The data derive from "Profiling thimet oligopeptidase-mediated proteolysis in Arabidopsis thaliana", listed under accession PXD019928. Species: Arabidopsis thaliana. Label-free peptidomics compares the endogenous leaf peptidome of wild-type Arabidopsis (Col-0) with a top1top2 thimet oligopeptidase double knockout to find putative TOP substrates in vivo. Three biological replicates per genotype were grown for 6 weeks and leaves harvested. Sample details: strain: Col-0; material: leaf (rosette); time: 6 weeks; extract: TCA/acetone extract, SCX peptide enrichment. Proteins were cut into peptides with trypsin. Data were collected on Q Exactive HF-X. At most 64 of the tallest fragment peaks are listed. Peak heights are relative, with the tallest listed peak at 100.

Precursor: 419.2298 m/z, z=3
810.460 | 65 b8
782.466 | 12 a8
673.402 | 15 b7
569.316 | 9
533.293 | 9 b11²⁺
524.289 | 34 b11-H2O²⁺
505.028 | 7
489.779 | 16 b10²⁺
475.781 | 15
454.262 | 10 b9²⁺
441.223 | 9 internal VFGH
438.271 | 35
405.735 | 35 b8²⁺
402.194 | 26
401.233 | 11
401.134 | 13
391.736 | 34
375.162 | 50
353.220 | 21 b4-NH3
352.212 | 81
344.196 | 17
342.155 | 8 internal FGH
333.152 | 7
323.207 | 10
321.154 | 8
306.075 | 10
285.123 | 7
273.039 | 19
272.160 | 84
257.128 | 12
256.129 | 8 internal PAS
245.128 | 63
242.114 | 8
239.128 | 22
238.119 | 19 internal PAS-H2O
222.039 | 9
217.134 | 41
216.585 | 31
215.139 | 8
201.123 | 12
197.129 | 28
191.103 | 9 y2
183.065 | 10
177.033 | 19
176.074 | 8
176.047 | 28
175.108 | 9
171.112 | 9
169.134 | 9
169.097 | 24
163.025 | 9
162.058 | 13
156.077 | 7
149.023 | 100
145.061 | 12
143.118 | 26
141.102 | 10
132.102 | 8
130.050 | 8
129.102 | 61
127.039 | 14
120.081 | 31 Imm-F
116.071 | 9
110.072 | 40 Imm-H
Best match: AGIKVFGHPASTA 40%; else none of these 60%
Precursor neutral mass: 1254.668 Da